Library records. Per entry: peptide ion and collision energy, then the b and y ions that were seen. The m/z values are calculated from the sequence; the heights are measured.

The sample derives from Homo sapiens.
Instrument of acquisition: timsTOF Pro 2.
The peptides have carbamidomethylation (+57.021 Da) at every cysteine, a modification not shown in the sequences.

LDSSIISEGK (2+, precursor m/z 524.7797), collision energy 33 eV
333.177 100 y3+
420.209 49 y4+
516.266 25 b5+
533.293 46 y5+
646.377 29 y6+
733.409 71 y7+
820.441 38 y8+
935.468 46 y9+

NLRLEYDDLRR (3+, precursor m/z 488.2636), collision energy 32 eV
222.656 100 y3++
280.169 50 y4++
331.220 26 y2+
384.235 54 b3+
419.214 46 y6++
444.304 24 y3+
483.736 76 y7++
540.278 99 y8++
559.331 21 y4+
626.362 26 b5+
644.836 46 b10++
904.452 30 b7+
1019.479 27 b8+

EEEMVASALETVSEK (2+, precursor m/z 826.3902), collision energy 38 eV
388.135 100 b3+
519.176 7 b4+
563.304 38 y5+
618.244 42 b5+
689.281 39 b6+
692.346 17 y6+
805.430 39 y7+
876.467 36 y8+
960.434 29 b9+
963.499 53 y9+
1034.536 66 y10+
1133.605 7 y11+
1264.645 43 y12+

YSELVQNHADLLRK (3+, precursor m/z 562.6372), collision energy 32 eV
303.214 79 y2+
483.778 65 y8++
529.382 42 y4+
547.807 76 y9++
597.341 78 y10++
653.883 82 y11++
715.446 100 y6+
718.404 63 y12++
761.920 58 y13++
852.505 56 y7+
966.548 38 y8+
1094.607 61 y9+

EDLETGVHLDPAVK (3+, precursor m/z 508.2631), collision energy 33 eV
245.077 27 b2+
246.181 100 y2+
414.271 51 y4+
439.758 68 y8++
518.793 47 y10++
529.298 36 y5+
642.382 35 y6+
779.441 51 y7+
935.531 45 y9+
1165.621 42 y11+

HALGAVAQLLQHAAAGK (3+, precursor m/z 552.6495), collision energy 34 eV
204.134 65 y2+
209.103 82 b2+
275.161 88 b6++
275.171 65 y3+
322.187 96 b3+
346.208 24 y4+
379.209 41 b4+
398.227 19 y8++
417.246 59 y5+
450.246 100 b5+
549.314 57 b6+
554.305 89 y6+
554.317 58 y11++
620.352 65 b7+
682.363 40 y7+
691.389 57 b14++
724.423 52 y15++
748.410 55 b8+
755.418 70 b16++
795.447 52 y8+
861.494 34 b9+
908.531 25 y9+
1036.590 24 y10+
1107.627 49 y11+

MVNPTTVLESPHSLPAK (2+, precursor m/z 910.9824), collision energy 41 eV
315.203 69 y3+
345.159 100 b3+
836.462 39 y8+
856.460 56 b8+
965.505 61 y9+
1078.589 15 y10+
1177.658 92 y11+
1278.705 79 y12+